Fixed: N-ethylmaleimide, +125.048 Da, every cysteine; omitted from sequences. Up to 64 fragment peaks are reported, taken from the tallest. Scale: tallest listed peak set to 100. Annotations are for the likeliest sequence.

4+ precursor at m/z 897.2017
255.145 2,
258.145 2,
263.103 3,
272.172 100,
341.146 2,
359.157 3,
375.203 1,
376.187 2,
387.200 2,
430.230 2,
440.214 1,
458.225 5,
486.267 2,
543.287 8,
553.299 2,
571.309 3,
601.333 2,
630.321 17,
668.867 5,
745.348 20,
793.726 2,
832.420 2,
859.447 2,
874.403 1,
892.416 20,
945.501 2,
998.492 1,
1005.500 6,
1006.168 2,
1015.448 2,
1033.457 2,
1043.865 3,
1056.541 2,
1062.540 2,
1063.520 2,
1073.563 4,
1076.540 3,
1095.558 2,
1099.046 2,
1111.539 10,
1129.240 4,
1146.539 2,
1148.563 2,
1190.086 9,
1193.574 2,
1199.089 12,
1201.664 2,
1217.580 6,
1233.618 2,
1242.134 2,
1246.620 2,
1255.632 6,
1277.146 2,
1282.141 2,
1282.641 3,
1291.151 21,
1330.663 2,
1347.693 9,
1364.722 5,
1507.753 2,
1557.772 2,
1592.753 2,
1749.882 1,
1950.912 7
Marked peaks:
272.172,y(2)
387.200,y(3)
486.267,y(4)
543.287,y(5)
630.321,y(6)
745.348,y(7)
892.416,y(8)
1005.500,y(9)
1076.540,y(10)
859.447,y(16)++
998.492,y(18)++
1111.539,y(20)++
1095.558,y(29)+++
1129.240,y(30)+++
359.157,b(4)
458.225,b(5)
571.309,b(6)
832.420,b(8)
945.501,b(9)
1073.563,b(10)
1201.664,b(11)
601.333,b(11)++
1364.722,b(12)
1148.563,b(20)++
1199.089,b(21)++
1255.632,b(22)++
1291.151,b(23)++
1347.693,b(24)++
255.145,y(2)-NH3
874.403,y(8)-H2O
341.146,b(4)-H2O
440.214,b(5)-H2O
553.299,b(6)-H2O
1056.541,b(10)-NH3
1190.086,b(21)-H2O++
1246.620,b(22)-H2O++
1282.141,b(23)-H2O++
1282.641,b(23)-NH3++
430.230,a(5)
258.145,internal-TGV
263.103,internal-FD
375.203,internal-LNF
376.187,internal-IFD
Top candidate: AETGVLNFLQKYPEYDGRDVTIAIFDSGVDPR
Confidence: 99%
PTMs: none
Molecular formula: C161H245N41O52
Theoretical neutral mass: 3584.7787 Da
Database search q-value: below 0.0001
Source protein: Tripeptidyl-peptidase 2 (TppII, Q9V6K1)
Residues the ladder does not order: A1-E2, N7-F8, P13-E14, Y15-D16, G17-V20, P31-R32

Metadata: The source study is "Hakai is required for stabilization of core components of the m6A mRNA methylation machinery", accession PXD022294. Taxonomy: Drosophila melanogaster. Sample conditions: strain: S2R+; material: cells; genotype: control knockdown (lacZ dsRNA). Digestion of the proteins employed trypsin. Precursors were fragmented using HCD; instrument: Q Exactive Plus.